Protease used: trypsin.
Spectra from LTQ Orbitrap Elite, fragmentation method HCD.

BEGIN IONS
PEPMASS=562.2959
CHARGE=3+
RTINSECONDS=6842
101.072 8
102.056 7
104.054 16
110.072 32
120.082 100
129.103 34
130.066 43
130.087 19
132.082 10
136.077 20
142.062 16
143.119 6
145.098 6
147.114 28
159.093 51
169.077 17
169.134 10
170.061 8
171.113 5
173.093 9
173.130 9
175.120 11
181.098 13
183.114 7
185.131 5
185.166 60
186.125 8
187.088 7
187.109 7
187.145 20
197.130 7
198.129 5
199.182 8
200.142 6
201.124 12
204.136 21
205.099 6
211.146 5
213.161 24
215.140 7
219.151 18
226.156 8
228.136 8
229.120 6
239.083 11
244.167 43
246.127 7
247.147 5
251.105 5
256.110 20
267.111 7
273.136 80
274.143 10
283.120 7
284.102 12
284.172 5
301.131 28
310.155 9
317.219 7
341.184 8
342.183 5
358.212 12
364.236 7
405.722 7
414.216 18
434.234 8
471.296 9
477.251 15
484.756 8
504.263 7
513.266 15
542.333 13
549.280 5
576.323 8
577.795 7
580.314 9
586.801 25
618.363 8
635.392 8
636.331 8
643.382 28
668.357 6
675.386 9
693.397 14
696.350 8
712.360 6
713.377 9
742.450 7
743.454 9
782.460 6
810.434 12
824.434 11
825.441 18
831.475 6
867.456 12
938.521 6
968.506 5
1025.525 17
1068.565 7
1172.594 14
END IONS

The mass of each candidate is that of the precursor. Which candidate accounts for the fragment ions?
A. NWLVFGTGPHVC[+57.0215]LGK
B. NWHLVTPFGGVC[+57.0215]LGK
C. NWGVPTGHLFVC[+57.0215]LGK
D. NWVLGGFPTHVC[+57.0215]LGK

Select A (NWLVFGTGPHVC[+57.0215]LGK).

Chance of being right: 0.99
Explained peaks: 147.114 -> y1 +K; 204.136 -> y2 +G; 317.219 -> y3 +L; 477.251 -> y4 +C[+57.0215]; 576.323 -> y5 +V; 713.377 -> y6 +H; 810.434 -> y7 +P; 405.722 -> y7²⁺; 867.456 -> y8 +G; 434.234 -> y8²⁺; 968.506 -> y9 +T; 484.756 -> y9²⁺; 1025.525 -> y10 +G; 513.266 -> y10²⁺; 1172.594 -> y11 +F; 586.801 -> y11²⁺; 636.331 -> y12²⁺ +V; 301.131 -> b2 +NW; 414.216 -> b3 +L; 129.103 -> y1-H2O; 130.087 -> y1-NH3; 186.125 -> y2-H2O; 187.109 -> y2-NH3; 696.350 -> y6-NH3; 504.263 -> y10-H2O²⁺; 577.795 -> y11-H2O²⁺; 283.120 -> b2-H2O; 284.102 -> b2-NH3; 273.136 -> a2; 143.119 -> LG-CO internal; 171.113 -> LG internal; 185.166 -> LV-CO internal; 205.099 -> FG internal; 213.161 -> LV internal; 219.151 -> VF-CO internal; 247.147 -> VF internal; 110.072 -> immonium H; 120.082 -> immonium F; 159.093 -> immonium W